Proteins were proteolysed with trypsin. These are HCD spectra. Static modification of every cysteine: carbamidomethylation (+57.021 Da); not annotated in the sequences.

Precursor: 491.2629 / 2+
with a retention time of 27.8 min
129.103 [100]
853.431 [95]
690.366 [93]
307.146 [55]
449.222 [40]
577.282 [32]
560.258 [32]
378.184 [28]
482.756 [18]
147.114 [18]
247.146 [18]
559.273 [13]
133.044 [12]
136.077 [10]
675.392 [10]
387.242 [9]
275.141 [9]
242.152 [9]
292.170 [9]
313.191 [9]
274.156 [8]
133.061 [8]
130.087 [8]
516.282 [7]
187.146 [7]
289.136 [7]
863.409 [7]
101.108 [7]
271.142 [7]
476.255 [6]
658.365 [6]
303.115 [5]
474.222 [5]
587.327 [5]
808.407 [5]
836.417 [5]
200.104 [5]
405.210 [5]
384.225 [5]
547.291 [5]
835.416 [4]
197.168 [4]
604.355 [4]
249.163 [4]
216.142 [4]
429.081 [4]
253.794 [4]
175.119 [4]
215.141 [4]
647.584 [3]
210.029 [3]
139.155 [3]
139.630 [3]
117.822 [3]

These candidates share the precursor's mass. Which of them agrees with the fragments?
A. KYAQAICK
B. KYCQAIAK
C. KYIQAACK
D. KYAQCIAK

C = KYIQAACK. Matched b and y ions: 7 for A, 5 for B, 11 for C and 5 for D.

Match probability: 0.99
Annotation: y1 147.114 | y2 307.146 | y3 378.184 | y4 449.222 | y5 577.282 | y6 690.366 | y7 853.431 | b2 292.170 | b5 604.355 | b6 675.392 | b7 835.416 | y1-H2O 129.103 | y1-NH3 130.087 | y2-H2O 289.136 | y5-NH3 560.258 | b2-H2O 274.156 | b2-NH3 275.141 | b3-H2O 387.242 | b4-NH3 516.282 | b5-NH3 587.327 | b6-NH3 658.365 | a1 101.108 | p-NH3 2+ 482.756 | int. QA 200.104 | int. IQ 242.152 | int. QAA 271.142 | int. AAC 303.115 | int. IQA 313.191 | int. IQAA 384.225 | int. YIQA 476.255 | imm. C(cam) 133.044 | imm. Y 136.077